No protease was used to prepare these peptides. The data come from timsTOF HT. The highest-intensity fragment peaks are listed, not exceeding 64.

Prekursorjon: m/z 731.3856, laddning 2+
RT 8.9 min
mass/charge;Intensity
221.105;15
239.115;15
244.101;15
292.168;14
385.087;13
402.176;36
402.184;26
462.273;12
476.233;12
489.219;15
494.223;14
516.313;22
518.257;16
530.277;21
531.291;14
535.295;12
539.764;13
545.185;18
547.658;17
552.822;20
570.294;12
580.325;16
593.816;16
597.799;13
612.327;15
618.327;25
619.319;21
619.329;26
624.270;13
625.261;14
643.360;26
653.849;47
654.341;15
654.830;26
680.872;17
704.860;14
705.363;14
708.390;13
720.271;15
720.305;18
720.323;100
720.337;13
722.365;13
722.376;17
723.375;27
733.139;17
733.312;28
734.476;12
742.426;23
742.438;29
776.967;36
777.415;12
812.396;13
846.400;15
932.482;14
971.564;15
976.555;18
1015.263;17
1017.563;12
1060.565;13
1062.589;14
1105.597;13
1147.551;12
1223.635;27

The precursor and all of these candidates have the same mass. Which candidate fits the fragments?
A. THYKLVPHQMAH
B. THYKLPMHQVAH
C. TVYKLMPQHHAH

The answer is A. Per candidate, the matched b and y ions number 13 for A, 10 for B and 2 for C.

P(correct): 0.90
Annotation:
| m/z | ion |
|---|---|
| 221.11 | b2-H2O |
| 239.12 | b2 |
| 402.18 | b3 |
| 494.22 | int(PHQM) |
| 530.28 | b4 |
| 612.33 | y10 2+ |
| 618.33 | b10 2+ |
| 643.36 | b5 |
| 653.85 | b11 2+ |
| 720.32 | y6 |
| 722.37 | parent-H2O 2+ |
| 742.43 | b6 |
| 932.48 | y8 |
| 976.56 | b8 |
| 1060.57 | y9 |
| 1223.64 | y10 |